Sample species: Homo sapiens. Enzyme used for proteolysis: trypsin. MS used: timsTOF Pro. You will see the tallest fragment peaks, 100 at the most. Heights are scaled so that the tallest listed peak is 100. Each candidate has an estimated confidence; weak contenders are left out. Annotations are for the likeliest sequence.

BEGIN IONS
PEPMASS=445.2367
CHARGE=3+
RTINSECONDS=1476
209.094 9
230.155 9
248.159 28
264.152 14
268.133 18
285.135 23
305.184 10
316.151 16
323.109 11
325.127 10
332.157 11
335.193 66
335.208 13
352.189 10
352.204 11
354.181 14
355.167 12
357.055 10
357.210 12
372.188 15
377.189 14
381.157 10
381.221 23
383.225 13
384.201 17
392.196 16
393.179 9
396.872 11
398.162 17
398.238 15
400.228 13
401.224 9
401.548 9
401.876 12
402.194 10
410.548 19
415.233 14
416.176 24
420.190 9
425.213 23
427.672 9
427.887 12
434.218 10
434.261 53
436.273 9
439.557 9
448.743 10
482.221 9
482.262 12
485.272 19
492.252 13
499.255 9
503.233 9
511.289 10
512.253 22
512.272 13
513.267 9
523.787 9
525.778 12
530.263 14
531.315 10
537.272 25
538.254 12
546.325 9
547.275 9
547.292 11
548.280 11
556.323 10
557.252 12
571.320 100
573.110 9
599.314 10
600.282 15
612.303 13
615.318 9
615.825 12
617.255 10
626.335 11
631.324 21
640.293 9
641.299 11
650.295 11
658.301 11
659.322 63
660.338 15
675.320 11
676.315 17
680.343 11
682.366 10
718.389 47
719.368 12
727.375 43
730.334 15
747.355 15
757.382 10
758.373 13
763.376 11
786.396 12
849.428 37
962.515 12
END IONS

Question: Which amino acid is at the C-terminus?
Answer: Residue: lysine (K).

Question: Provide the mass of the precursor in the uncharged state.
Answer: Result 1332.688 Da; calc: (m/z − 1.00728) × 3.

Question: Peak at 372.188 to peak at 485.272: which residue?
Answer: The separation is 113.084, consistent with leucine or isoleucine (L/I) at residue mass 113.084.

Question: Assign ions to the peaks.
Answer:
248.159: y2 +TK
335.193: y3 +S
434.261: y4 +V
571.320: y5 +H
718.389: y6 +F
849.428: y7 +M
962.515: y8 +I
372.188: b3 +NKE
485.272: b4 +I
763.376: b6 +MF
537.272: y9-H2O++
354.181: b3-H2O
439.557: parent-NH3+++
384.201: int FHV
416.176: int MFH
425.213: int HVST

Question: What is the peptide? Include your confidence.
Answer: NKEIMFHVSTK [99%]

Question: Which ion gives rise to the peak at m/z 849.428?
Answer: What appears at m/z 849.428 is y7, namely the last 7 residues (MFHVSTK), charge 1+.

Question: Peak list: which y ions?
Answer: y2, y3, y4, y5, y6, y7 and y8.